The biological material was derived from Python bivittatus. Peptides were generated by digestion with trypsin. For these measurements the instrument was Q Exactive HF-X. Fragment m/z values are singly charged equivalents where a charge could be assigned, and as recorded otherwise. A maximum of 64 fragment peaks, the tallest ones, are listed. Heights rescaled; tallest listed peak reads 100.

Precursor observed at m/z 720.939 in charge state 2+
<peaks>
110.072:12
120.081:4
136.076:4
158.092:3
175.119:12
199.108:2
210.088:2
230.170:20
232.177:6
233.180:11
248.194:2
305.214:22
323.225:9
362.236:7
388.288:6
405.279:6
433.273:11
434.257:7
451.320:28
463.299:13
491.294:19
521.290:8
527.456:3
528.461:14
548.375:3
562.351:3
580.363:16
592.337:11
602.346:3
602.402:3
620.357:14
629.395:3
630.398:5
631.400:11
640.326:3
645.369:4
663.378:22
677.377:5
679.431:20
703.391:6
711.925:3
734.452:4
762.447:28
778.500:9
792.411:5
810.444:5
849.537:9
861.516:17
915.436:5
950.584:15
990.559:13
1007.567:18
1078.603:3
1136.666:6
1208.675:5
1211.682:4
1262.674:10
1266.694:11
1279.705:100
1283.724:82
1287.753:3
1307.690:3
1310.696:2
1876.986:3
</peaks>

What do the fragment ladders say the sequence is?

Precursor neutral mass is 1439.863 Da (m/z 720.939, charge state 2+).

Start at 19.018 (water plus a proton) and follow the y series from the C-terminus:
y1 451.320: +432.302 = K(+304.21)
y2 580.363: +129.043 = E
y3 679.431: +99.068 = V
y4 778.500: +99.069 = V
y5 849.537: +71.037 = A
y6 950.584: +101.047 = T
From: last y ion; to: whole peptide (MH+); difference: 490.29 = W with the terminal +304.21

b fragments, read from the N-terminus, starting with one proton (1.007):
b1 491.294: +490.287 = W with the terminal +304.21
b2 592.337: +101.043 = T
b3 663.378: +71.041 = A
b4 762.447: +99.069 = V
b5 861.516: +99.069 = V
b6 990.559: +129.043 = E
From: last b ion; to: whole peptide (MH+ - H2O); difference: 432.30 = K(+304.21)

The peptide matched here is (+304.21)-WTAVVEK(+304.21); its mass is calculated as 1439.863 Da.

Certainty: secure
Fragment assignments:
305.214 → intact tag
451.320 → y1
463.299 → a1
491.294 → b1
562.351 → y2-H2O
580.363 → y2
592.337 → b2
645.369 → b3-H2O
663.378 → b3
679.431 → y3
734.452 → a4
762.447 → b4
778.500 → y4
849.537 → y5
861.516 → b5
950.584 → y6
990.559 → b6